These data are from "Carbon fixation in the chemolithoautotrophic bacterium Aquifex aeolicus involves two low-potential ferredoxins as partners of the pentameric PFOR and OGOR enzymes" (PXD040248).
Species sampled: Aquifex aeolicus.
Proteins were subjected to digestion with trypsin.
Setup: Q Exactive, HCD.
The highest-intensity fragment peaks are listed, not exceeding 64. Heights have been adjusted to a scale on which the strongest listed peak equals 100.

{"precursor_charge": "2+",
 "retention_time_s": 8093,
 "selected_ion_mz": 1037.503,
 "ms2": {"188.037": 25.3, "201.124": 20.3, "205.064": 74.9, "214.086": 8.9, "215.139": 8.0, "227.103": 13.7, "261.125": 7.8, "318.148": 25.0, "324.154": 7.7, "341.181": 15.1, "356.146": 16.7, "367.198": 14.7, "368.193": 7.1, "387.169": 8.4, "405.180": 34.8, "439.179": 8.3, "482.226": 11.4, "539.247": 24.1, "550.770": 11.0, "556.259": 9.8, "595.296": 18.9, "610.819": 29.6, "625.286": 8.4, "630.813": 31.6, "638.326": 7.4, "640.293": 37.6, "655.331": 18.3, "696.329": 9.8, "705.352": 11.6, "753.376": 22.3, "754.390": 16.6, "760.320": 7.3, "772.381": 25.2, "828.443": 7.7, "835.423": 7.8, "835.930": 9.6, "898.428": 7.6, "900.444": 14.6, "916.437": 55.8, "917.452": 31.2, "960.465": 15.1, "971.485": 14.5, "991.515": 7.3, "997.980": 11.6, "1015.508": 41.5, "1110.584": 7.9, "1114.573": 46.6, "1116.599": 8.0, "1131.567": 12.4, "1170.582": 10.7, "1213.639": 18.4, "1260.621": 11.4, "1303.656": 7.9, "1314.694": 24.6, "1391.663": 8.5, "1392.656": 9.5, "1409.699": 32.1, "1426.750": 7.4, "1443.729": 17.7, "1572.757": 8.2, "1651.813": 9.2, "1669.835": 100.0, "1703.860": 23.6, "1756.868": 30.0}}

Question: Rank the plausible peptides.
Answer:
1. GM(ox)ISPEETVVVYITGN(deam)GYK (almost certain, 99%)

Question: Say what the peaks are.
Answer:
367.198  y3
482.226  y4
539.247  y5
640.293  y6
753.376  y7
916.437  y8
1015.508  y9
1114.573  y10
1213.639  y11
1314.694  y12
1443.729  y13
1572.757  y14
1669.835  y15
835.423  y15^2
1756.868  y16
205.064  b2
318.148  b3
405.180  b4
760.320  b7
898.428  y8-H2O
1651.813  y15-H2O
341.181  b4-CH4SO
387.169  b4-H2O
201.124  internal IS
215.139  internal IT
227.103  internal PE
261.125  internal M(ox)I
356.146  internal PEE
556.259  internal PEETV
655.331  internal PEETVV
835.930  y15^2 13C

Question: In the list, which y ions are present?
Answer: y3, y4, y5, y6, y7, y8, y9, y10, y11, y12, y13, y14, y15 and y16.